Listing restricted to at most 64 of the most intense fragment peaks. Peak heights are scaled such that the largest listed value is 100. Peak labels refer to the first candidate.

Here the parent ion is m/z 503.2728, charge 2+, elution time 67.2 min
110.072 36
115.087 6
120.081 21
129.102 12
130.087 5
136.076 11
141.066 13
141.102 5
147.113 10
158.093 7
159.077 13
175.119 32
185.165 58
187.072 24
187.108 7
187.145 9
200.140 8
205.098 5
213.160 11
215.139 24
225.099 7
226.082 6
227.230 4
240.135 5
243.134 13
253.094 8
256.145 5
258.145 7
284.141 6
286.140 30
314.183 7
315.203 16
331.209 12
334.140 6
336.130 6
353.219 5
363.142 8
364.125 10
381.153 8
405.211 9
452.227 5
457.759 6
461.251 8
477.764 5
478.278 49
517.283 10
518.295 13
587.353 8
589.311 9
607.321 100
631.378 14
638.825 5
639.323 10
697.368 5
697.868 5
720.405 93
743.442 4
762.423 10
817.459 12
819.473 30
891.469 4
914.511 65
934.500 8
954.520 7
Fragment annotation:
175.12  y1+
331.21  y3+
478.28  y4+
607.32  y5+
720.41  y6+
819.47  y7+
934.50  y8+
187.07  b2+
286.14  b3+
158.09  y1-NH3+
314.18  y3-NH3+
461.25  y4-NH3+
589.31  y5-H2O+
159.08  a2+
258.15  a3+
185.17  internal VI-CO
205.10  internal FG
213.16  internal VI
215.14  internal IE-CO
243.13  internal IE
334.14  internal EFG
120.08  imm F
Peptide call: ADVIEFGVR (prob. 0.99)
Molecular formula: C45H72N12O14
Theoretical neutral mass: 1004.5291 Da
Precursor error: +1.9 ppm
Backbone bonds with an ion: 7 of 8
Precursor neutral mass: 1004.531 Da
Stretches of unproven order: G7-V8

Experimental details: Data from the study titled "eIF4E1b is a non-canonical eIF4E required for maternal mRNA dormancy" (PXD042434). The biological material was derived from Danio rerio. Proteins were digested with trypsin. The experiment used HCD for fragmentation.